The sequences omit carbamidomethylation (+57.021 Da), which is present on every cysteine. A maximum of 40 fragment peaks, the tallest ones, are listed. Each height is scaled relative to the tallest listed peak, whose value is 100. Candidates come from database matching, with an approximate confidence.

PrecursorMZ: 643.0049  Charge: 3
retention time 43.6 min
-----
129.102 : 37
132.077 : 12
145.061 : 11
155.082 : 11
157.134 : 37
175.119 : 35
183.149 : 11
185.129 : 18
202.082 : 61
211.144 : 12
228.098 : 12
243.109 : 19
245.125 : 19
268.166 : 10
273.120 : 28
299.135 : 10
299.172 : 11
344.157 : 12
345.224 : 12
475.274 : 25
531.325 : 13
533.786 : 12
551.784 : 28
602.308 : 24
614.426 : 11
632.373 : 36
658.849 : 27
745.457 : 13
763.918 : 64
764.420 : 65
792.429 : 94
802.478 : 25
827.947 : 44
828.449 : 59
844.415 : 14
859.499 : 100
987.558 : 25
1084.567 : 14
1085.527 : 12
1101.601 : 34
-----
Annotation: y1+ +R (175.119) | y4+ +GSR (475.274) | y10++ (551.784) | y11++ +T (602.308) | y12++ +L (658.849) | y14++ +PL (763.918) | y15++ +G (792.429) | y16++ +A (827.947) | b2+ +SG (145.061) | b3+ +G (202.082) | b4+ +A (273.120) | b5+ +A (344.157) | y10-NH3+ (1085.527) | a4+ (245.125) | int. GP (155.082) | int. PL-CO (183.149) | int. PL (211.144) | int. GPL (268.166) | y14++ M+1 (764.420) | y16++ M+1 (828.449)
Peptide call: SGGAAGPLLTPSQSLDGSRR, very high
Mods: none; Matched intensity: 58%; Cleavages seen: 10 of 19; Species: Homo sapiens; Residues the ladder does not order: S1-G2, P7-L8, P11-D16, G17-R19

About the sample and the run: In terms of species, the sample is from Homo sapiens. Conditions of this sample: clinical group: histologically normal; time: fetal; material: gut; extract: basic reversed-phase peptide fractionation; method: basic reversed-phase fractionation, LTQ Orbitrap Elite; fraction: 09. The spectra were recorded with HCD fragmentation.